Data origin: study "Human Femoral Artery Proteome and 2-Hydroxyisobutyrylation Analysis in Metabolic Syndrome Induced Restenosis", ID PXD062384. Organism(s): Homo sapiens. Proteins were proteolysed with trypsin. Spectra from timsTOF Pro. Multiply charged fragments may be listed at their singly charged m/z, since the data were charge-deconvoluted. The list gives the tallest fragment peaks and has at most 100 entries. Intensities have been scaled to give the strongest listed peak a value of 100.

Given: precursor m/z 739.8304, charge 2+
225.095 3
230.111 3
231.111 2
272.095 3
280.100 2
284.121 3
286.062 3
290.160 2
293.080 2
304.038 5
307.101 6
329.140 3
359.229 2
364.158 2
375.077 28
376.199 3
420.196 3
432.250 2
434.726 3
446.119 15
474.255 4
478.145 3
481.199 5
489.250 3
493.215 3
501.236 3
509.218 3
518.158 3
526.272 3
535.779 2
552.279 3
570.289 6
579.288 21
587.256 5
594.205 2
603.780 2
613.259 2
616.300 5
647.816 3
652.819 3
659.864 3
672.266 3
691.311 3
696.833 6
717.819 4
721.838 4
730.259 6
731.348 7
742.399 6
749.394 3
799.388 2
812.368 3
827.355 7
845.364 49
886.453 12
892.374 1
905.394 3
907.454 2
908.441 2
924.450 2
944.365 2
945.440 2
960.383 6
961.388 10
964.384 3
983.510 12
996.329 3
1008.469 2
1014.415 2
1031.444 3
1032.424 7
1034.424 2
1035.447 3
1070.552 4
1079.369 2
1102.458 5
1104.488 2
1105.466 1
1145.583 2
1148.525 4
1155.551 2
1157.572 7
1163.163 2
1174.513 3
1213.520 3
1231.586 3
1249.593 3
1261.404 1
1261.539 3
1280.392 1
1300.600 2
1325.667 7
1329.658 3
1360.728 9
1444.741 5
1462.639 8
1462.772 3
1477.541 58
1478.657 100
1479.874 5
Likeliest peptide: C(cys)VSSPHFQVAER, 0.40; or something unlisted, 0.60
Labelled peaks: 434.726 y7-H2O++; 478.145 b4-H2O; 535.779 y9++; 570.289 y10-H2O++; 579.288 y10++; 730.259 b6; 749.394 y6; 886.453 y7; 983.510 y8; 1070.552 y9; 1157.572 y10; 1478.657 prec